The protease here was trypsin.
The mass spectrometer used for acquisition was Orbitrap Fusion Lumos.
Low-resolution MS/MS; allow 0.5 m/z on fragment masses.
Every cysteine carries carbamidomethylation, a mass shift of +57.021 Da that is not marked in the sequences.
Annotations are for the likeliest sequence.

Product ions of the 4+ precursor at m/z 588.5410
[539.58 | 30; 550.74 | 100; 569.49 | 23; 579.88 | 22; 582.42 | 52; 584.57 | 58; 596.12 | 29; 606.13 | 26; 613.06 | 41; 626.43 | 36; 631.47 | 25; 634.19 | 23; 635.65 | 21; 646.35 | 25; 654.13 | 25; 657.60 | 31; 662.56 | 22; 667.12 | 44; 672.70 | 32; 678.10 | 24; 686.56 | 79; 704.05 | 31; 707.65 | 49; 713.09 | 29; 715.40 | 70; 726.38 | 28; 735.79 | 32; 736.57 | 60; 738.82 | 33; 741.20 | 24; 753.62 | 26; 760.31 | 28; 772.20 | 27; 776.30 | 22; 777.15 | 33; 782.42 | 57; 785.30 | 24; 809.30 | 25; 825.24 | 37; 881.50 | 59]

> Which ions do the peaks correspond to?
b_11 2+ 613.06
b_6 646.35
y_12 2+ 672.70
b_12 2+ 686.56
b_13 2+ or b_20 3+ 735.79
y_14 2+ 772.20
y_7 782.42
b_14 2+ 785.30
b_7 809.30
y_8 881.50

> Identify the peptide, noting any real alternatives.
{"HAHGDQYKATDFVVDKSGTFK": "99%"}